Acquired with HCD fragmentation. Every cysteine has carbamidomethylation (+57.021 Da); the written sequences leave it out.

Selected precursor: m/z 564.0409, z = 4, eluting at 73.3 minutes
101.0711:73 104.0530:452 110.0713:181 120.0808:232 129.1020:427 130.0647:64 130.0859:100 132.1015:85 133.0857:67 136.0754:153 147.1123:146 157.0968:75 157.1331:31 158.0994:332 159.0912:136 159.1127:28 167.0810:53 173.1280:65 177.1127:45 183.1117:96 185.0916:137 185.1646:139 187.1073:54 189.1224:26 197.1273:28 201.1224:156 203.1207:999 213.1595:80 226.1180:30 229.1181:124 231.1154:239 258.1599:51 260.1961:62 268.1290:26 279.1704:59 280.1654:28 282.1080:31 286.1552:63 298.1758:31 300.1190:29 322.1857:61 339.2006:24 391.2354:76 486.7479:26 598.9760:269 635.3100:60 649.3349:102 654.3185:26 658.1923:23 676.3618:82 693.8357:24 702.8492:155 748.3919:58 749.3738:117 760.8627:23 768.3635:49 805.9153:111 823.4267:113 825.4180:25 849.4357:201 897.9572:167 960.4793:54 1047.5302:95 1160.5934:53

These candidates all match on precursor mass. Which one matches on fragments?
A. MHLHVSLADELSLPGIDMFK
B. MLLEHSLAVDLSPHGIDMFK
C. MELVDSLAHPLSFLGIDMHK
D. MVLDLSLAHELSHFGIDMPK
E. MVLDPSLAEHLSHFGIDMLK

Choice E (MVLDPSLAEHLSHFGIDMLK). Ion types: b and y; matched: 1 for A, 1 for B, 5 for C, 4 for D and 15 for E.

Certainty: near certain
Peak identities: imm(M) = 104.0530; imm(H) = 110.0713; imm(F) = 120.0808; y1-H2O = 129.1020; y1-NH3 = 130.0859; y1 = 147.1123; internal PS-CO = 157.0968; internal PS-H2O = 167.0810; internal SL-CO = 173.1280; internal SL-H2O = 183.1117; internal PS = 185.0916; internal VL-CO = 185.1646; internal SL = 201.1224; a2 = 203.1207; internal VL = 213.1595; internal LD = 229.1181; b2 = 231.1154; y2 = 260.1961; internal PSL-H2O = 280.1654; internal DPS-H2O = 282.1080; internal PSL = 298.1758; internal DPS = 300.1190; y3 = 391.2354; y16+++ = 598.9760; internal PSLAEH = 635.3100; y11++ = 649.3349; y6 = 676.3618; y13++ = 749.3738; y14++ = 805.9153; y7 = 823.4267; y15++ = 849.4357; y16++ = 897.9572; y8 = 960.4793; y9 = 1047.5302; y10 = 1160.5934